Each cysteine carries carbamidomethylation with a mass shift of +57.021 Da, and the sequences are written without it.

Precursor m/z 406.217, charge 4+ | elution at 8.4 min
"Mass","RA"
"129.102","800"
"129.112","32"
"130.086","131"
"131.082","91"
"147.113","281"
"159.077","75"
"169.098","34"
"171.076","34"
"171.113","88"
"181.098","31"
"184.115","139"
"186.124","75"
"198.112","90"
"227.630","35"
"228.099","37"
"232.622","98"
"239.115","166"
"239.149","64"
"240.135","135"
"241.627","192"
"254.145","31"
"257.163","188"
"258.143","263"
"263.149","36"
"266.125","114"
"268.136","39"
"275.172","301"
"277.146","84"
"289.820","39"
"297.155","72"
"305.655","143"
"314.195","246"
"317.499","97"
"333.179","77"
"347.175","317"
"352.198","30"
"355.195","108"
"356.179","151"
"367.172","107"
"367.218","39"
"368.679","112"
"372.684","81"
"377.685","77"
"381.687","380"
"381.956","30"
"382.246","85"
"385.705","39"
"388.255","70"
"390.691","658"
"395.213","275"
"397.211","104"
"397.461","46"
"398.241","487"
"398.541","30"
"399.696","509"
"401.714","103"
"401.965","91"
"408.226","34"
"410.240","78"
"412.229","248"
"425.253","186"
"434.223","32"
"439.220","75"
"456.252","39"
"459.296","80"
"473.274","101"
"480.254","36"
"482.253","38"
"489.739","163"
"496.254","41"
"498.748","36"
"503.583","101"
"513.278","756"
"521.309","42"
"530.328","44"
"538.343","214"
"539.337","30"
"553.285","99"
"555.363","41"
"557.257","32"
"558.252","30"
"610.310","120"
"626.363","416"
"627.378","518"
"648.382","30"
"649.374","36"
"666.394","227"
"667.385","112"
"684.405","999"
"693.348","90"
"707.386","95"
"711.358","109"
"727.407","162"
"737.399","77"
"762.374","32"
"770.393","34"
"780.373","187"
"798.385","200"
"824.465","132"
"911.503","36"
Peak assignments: y1-H2O 129.102; y4 513.278; b8-H2O²⁺ 390.691; b8²⁺ 399.696; y5 626.363; b7-H2O²⁺ 347.175; y2 275.172; y1 147.113; b3 395.213; y2-NH3 258.143; y3 412.229; b8 798.385; b4²⁺ 241.627; y2-H2O 257.163; b8-H2O 780.373; int TH 239.115; b10-H2O²⁺ 489.739; y6 727.407; b7²⁺ 356.179; b6²⁺ 305.655; y7 824.465; y1-NH3 130.086; b6 610.310; int HQ 266.125; b7 711.358; int THQ 367.172; prec-H2O⁴⁺ 401.714; b5 553.285; b4-H2O²⁺ 232.622; int SA-CO 131.082; prec-NH3⁴⁺ 401.965; b3²⁺ 198.112; b7-H2O 693.348; b5²⁺ 277.146; b9-H2O²⁺ 439.220; int SA 159.077; y4-NH3 496.254; y8²⁺ 456.252; a3 367.218; b4 482.253; int ITHQ 480.254; y8 911.503; b10²⁺ 498.748; a8 770.393; a1 129.112; int ITH 352.198
Top candidate: RTHSAGTSPTITHQK (confidence 0.99)
Elemental formula: C67H112N24O23 | Calculated mass: 1620.8332 Da | Bond coverage: 12 of 14 | Source protein: Insulin receptor substrate 1 (IRS1, P35568) | Residues: 524-538 | Protein's organism: Homo sapiens | Neutral mass: 1620.839 Da

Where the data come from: organism=Homo sapiens. Recorded for this sample: strain: U2OS; treatment: hydroxyurea; time: 2 h; extract: His10-SUMO-2 conjugate purification (denaturing). Cleaved with trypsin. Fragmentation method: HCD.